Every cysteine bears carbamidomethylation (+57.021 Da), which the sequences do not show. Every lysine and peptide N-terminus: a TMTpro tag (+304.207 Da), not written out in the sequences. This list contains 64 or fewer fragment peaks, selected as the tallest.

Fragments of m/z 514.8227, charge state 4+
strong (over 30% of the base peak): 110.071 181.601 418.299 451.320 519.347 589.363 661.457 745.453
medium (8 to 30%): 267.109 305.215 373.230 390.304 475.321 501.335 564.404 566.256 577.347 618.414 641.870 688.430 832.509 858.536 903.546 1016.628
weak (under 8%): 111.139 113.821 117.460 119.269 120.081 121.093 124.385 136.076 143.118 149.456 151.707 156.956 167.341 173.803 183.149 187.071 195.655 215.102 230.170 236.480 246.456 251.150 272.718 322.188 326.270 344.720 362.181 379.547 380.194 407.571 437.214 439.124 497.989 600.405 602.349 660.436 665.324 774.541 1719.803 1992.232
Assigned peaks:
y_1 +K 451.32
y_2 +L 564.40
y_3 +P 661.46
y_4 +I 774.54
b_1 +I 418.30
b_2 +T 519.35
b_3 +V 618.41
b_5 +VD 832.51
b_6 +A 903.55
b_7 +L 1016.63
b_8²⁺ +H 577.35
b_9²⁺ +E 641.87
b_2-H2O 501.34
b_3-H2O 600.41
a_1 390.30
internal DA 187.07
internal VD 215.10
internal LH 251.15
internal HE 267.11
internal ALH 322.19
internal LHE-H2O 362.18
internal LHE 380.19
internal DALH 437.21
immonium H 110.07
intact tag 305.22
Candidates, best first:
1. ITVVDALHEIPLK (99%)
Mods: only the fixed ones; Elemental formula: C83[13C]14H164N18[15N]4O25; Calculated mass: 2055.2589 Da; Error: +1.4 ppm; Protein match: Insulin-like growth factor-binding protein 7 (Igfbp7, Q61581); Residues: 262-274; Protein's organism: Mus musculus

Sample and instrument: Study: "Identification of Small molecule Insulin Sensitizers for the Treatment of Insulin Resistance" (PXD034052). The sample analysed here came from Mus musculus. Reduction, alkylation, SP3 cleanup, trypsin/Lys-C digestion, TMTpro-16plex labelling, pooling, basic pH reverse-phase fractionation (24 fractions, 12 analysed), stage-tip desalting, LC-MS/MS on Orbitrap Eclipse. Sample details: multiplex: pooled TMTpro-16plex channels of mixed experimental conditions. Digested with trypsin. These are HCD spectra acquired on Orbitrap Eclipse.